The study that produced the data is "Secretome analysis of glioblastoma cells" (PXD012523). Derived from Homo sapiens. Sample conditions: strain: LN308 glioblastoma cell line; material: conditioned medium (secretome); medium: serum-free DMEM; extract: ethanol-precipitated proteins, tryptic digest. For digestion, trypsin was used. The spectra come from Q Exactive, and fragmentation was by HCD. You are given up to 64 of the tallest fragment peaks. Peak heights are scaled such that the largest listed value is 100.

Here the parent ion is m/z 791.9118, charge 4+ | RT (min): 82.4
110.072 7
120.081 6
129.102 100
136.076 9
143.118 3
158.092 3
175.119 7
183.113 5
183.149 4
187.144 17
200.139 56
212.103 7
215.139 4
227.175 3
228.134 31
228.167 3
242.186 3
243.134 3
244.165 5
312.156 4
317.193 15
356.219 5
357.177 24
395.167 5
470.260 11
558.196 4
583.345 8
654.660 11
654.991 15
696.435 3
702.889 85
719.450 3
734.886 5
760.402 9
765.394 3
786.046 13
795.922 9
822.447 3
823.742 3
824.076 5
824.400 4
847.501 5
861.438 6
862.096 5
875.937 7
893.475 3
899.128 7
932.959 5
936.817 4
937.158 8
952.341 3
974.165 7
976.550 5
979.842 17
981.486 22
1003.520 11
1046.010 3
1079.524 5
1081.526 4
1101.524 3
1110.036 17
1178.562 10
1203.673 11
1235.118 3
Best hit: [Carbamidomethyl]-VAELLLLHGAEPNC[Carbamidomethyl]ADPATLTRPVHDAAR
Estimated probability: 75%
Lower-ranked matches: nothing close
Annotated peaks:
129.102,a1+
702.889,y13++
200.139,a2+
228.134,b2+
357.177,b3+
981.486,y18++
979.842,y27+++
187.144,internal-TL-CO
1110.036,y21++
317.193,y3+
654.991,y18+++ iso1
786.046,y22+++
470.260,b4+
1203.673,b11+
654.660,y18+++
1003.520,y28+++
1178.562,y22++
760.402,y14++
795.922,y15++
583.345,b5+
937.158,y26+++ iso1
110.072,imm H
175.119,y1+
875.937,y16++
899.128,y25+++
212.103,internal-PN
861.438,y24+++
824.076,y23+++ iso1
932.959,y17++
395.167,internal-HGAE
356.219,internal-ELL
558.196,internal-PNC[Carbamidomethyl]AD
215.139,internal-TL
936.817,y26+++
1081.526,y20++
1101.524,y21-NH3++
243.134,internal-EL
1235.118,y23++
227.175,internal-LL
823.742,y23+++
1046.010,y19++
696.435,b6+
158.092,y1-NH3+
765.394,y7+